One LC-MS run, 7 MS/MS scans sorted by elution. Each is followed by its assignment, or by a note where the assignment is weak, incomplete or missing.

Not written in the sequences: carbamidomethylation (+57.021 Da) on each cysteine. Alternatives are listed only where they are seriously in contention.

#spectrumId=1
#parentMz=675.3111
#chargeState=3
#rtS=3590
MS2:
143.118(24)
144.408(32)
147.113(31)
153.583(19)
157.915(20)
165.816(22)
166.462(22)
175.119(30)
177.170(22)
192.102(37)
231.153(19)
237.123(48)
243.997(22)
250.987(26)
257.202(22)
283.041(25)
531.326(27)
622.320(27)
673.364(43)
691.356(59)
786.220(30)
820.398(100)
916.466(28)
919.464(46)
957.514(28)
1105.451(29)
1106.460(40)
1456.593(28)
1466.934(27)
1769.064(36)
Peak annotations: 175.119 = y1 +R | 531.326 = y5 | 691.356 = y6 +C | 820.398 = y7 +E | 919.464 = y8 +V | 1105.451 = b10 | 1106.460 = b10 isotope
Peptide call: TSNDRMEEAAVECSGIVR 0.90

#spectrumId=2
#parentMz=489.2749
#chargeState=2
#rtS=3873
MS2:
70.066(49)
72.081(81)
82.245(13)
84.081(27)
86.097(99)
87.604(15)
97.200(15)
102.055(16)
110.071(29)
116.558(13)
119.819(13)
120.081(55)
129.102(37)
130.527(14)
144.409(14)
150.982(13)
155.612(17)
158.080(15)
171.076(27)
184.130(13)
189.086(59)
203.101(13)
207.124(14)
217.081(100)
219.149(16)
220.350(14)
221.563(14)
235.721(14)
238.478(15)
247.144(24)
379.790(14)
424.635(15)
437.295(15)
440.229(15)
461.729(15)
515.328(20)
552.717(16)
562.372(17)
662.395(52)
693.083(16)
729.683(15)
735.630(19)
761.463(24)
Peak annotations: 515.328 = y4 | 662.395 = y5 +F | 761.463 = y6 +V | 217.081 = b2 +SE | 189.086 = a2 | 219.149 = int(VF-CO) | 247.144 = int(VF) | 72.081 = immonium V | 86.097 = immonium L/I | 102.055 = immonium E | 120.081 = immonium F
Peptide call: SEVFVQLR 0.90

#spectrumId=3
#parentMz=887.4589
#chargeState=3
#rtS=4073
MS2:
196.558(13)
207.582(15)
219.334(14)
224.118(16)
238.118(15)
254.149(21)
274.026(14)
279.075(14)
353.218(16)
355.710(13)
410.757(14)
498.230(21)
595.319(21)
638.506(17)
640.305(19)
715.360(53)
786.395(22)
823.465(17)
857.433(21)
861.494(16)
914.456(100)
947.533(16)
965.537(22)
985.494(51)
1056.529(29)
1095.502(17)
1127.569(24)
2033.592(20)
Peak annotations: 715.360 = y7 | 786.395 = y8 +A | 857.433 = y9 +A | 914.456 = y10 +G | 985.494 = y11 +A | 1056.529 = y12 +A | 1127.569 = y13 +A | 823.465 = b10 | 965.537 = b12 +AA | 254.149 = b3-H2O | 353.218 = b4-H2O | 947.533 = b12-H2O
Peptide call: LASVPAGGAVAAPSAAGGGAAAAGAAPAAAEEK 0.90

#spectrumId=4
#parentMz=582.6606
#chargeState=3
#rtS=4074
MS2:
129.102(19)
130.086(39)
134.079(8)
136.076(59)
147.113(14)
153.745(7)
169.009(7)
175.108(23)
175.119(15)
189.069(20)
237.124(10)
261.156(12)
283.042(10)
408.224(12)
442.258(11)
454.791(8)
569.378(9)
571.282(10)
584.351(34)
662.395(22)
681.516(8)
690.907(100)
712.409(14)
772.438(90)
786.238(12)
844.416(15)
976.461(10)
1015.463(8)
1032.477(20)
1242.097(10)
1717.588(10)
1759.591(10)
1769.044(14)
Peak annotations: 175.119 = y1 +R | 569.378 = y5 | 584.351 = y11++ | 662.395 = y13++ +GV | 690.907 = y14++ +G | 772.438 = y15++ +Y | 175.108 = a2 | 136.076 = immonium Y
Peptide call: TTYGGVSGNAIRPIALR 0.90

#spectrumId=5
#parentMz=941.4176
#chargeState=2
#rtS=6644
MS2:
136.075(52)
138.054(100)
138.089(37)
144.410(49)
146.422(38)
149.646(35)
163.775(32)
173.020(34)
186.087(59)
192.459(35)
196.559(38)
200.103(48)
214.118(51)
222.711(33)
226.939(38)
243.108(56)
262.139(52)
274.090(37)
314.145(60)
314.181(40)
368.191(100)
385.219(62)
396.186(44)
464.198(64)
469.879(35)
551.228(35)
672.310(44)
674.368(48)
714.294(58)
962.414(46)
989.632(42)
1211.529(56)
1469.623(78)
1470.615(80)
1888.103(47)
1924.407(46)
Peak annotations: 262.139 = y2 +DK | 464.198 = y4 +SD | 551.228 = y5 +S | 714.294 = y6 +Y | 962.414 = y8 +TF | 1469.623 = y12 | 200.103 = b3 +AGA | 314.145 = b4 +N | 672.310 = b7 +VMQ | 396.186 = b5-NH3 | 243.108 = int(GAN) | 136.075 = immonium Y | 1470.615 = y12 isotope
Peptide call: AGANVMQTFTFYSSDDK 0.99

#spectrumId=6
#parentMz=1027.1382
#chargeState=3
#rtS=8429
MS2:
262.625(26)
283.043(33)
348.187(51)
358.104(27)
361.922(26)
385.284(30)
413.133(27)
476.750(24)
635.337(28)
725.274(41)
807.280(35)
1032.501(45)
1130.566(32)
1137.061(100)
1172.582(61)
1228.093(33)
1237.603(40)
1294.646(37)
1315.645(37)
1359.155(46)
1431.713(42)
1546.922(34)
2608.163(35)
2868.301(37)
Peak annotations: 348.187 = y3 +SNK | 635.337 = y6 +SSL | 1294.646 = y12 | 1431.713 = y13 +H | 1137.061 = y21++ | 1172.582 = y22++ +A | 807.280 = b8 | 1228.093 = y23-H2O++
Peptide call: TDM[Oxidation]GGEEAPLTTQDSVHGMLNLMSSLSNK 0.60

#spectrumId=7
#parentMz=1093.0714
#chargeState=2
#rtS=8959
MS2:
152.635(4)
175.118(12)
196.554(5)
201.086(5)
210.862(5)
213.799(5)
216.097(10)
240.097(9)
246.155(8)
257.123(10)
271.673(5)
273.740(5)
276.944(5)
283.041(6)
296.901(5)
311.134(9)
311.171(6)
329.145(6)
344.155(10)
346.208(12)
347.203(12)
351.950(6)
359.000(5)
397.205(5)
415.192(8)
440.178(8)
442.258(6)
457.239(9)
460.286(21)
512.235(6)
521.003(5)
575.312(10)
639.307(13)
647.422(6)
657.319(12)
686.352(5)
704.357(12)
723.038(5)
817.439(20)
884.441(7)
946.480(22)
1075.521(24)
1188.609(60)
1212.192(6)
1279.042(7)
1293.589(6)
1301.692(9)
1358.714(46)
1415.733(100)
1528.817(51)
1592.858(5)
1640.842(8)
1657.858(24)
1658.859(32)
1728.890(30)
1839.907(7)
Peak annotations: 175.118 = y1 +R | 246.155 = y2 +A | 347.203 = y3 +T | 460.286 = y4 +L | 575.312 = y5 +D | 704.357 = y6 +E | 817.439 = y7 +I | 946.480 = y8 +E | 1075.521 = y9 +E | 1188.609 = y10 +L | 1301.692 = y11 +I | 1358.714 = y12 +G | 1415.733 = y13 +G | 1528.817 = y14 +L | 1657.858 = y15 +E | 1728.890 = y16 +A | 457.239 = b4 | 657.319 = b6 +AE | 884.441 = b9 +LGG | 1640.842 = y15-NH3 | 311.171 = b3-H2O | 639.307 = b6-H2O | 201.086 = int(AE) | 216.097 = int(SQ) | 257.123 = int(QQ) | 311.134 = int(QAE-H2O) | 329.145 = int(QAE) | 344.155 = int(SQQ) | 415.192 = int(SQQA) | 1658.859 = y15 isotope
Peptide call: LSQQAELGGILEEIEDLTAR 0.99

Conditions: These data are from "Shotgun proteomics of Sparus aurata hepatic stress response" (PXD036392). The sample was prepared from Sparus aurata. Experimental condition: material: liver; trial: overcrowding; time: 54 days. Cleaved with trypsin. Note that the instrument was Q Exactive.